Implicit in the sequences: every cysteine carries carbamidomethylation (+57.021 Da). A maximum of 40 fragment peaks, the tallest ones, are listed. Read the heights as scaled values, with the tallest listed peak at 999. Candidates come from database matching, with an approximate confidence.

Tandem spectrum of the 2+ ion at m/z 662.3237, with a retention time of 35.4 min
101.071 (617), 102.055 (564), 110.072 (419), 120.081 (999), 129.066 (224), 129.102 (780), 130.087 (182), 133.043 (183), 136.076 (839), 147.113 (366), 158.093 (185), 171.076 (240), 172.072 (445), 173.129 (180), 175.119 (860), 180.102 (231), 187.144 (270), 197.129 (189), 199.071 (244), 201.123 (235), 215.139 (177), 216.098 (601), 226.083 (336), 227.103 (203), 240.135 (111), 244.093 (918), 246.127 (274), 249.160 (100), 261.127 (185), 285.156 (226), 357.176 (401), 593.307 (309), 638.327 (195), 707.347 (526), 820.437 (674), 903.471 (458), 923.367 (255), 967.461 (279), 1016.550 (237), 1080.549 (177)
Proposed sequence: NELM[Oxidation]LNSSLMR [99%]
PTMs: oxidation on M4
Calculated mass: 1322.6323 Da
Precursor mass error: +0.4 ppm
Matched intensity: 44%
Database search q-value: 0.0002
Protein match: Agrin (Agrn, M0QWP1)
Organism: Mus musculus
Measured neutral mass: 1322.633 Da
Order taken from the database: N1-E2, S7-M10
Fragment assignments:
101.071 617 ?
102.055 564 immonium E
110.072 419 ?
120.081 999 ?
129.066 224 ?
129.102 780 ?
130.087 182 ?
133.043 183 ?
136.076 839 ?
147.113 366 ?
158.093 185 y1-NH3
171.076 240 ?
172.072 445 ?
173.129 180 ?
175.119 860 y1
180.102 231 ?
187.144 270 ?
197.129 189 ?
199.071 244 ?
201.123 235 ?
215.139 177 ?
216.098 601 a2
226.083 336 b2-H2O
227.103 203 ?
240.135 111 ?
244.093 918 b2
246.127 274 ?
249.160 100 ?
261.127 185 ?
285.156 226 ?
357.176 401 b3
593.307 309 y5
638.327 195 ?
707.347 526 y6
820.437 674 y7
903.471 458 y8-CH4SO
923.367 255 ?
967.461 279 y8
1016.550 237 y9-CH4SO
1080.549 177 y9

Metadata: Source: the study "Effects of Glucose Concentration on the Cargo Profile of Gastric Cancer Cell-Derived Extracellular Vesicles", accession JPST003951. Sample: Mus musculus. Experimental condition: strain: GAN-KP gastric cancer cells; material: extracellular vesicles from conditioned medium. Digestion of the proteins employed trypsin. Instrument used: Q Exactive.